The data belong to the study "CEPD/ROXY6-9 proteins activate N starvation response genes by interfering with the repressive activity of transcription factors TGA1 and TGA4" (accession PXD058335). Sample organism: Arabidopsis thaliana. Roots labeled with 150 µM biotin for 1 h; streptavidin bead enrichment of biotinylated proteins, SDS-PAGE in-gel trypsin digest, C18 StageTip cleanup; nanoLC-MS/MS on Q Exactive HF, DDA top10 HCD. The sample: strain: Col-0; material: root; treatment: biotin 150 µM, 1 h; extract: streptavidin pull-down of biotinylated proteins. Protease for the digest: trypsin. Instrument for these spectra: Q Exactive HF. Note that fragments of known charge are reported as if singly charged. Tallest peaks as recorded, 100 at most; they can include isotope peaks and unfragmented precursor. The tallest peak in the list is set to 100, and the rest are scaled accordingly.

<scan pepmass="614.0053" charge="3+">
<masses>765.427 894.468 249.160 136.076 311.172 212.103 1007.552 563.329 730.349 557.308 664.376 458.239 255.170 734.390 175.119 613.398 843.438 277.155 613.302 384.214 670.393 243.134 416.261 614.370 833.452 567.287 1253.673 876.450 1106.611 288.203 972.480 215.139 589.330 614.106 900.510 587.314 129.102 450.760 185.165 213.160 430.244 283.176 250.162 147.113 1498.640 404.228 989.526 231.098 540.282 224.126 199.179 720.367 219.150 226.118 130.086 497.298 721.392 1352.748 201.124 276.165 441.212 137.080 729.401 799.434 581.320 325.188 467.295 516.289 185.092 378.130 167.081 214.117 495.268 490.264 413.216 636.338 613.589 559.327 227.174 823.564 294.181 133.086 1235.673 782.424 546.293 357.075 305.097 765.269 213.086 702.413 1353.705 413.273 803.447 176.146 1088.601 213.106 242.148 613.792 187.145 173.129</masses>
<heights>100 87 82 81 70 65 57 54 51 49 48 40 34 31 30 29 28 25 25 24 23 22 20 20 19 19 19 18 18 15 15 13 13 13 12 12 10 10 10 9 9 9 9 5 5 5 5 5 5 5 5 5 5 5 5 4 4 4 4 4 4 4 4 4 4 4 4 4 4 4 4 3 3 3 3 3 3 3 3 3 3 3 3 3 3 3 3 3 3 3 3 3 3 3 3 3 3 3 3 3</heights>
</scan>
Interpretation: IYPNVFVIETTFQIR
Match probability: 99%
Modified residues: none | Calculated mass: 1838.9931 Da | Mass error: +0.5 ppm | Explained intensity: 69% | Bond coverage: 12 of 14 | Protein: Uridine/cytidine kinase UKL1, chloroplastic (UKL2, Q9LK34) | Position in protein: 271-285 | Species: Arabidopsis thaliana | Observed mass: 1838.994 Da | Stretches of unproven order: I1-Y2, P3-N4
Interpreted peaks:
175.12	y1+ +R
288.20	y2+ +I
416.26	y3+ +Q
563.33	y4+ +F
664.38	y5+ +T
765.43	y6+ +T
894.47	y7+ +E
1007.55	y8+ +I
1106.61	y9+ +V
1253.67	y10+ +F
1352.75	y11+ +V
782.42	y13++ +PN
277.16	b2+ +IY
587.31	b5+ +PNV
734.39	b6+ +F
833.45	b7+ +V
546.29	y4-NH3+
876.45	y7-H2O+
989.53	y8-H2O+
495.27	y8-H2O++
1088.60	y9-H2O+
1235.67	y10-H2O+
249.16	a2+
559.33	a5+
185.17	VI-CO internal
212.10	PN internal
213.09	ET-H2O internal
213.16	VI internal
214.12	NV internal
215.14	IE-CO internal
231.10	ET internal
242.15	QI internal
243.13	IE internal
311.17	PNV internal
458.24	PNVF internal
490.26	TFQI internal
557.31	PNVFV internal
670.39	PNVFVI internal
136.08	immonium Y
137.08	immonium Y isotope
213.11	PN internal isotope
250.16	a2+ isotope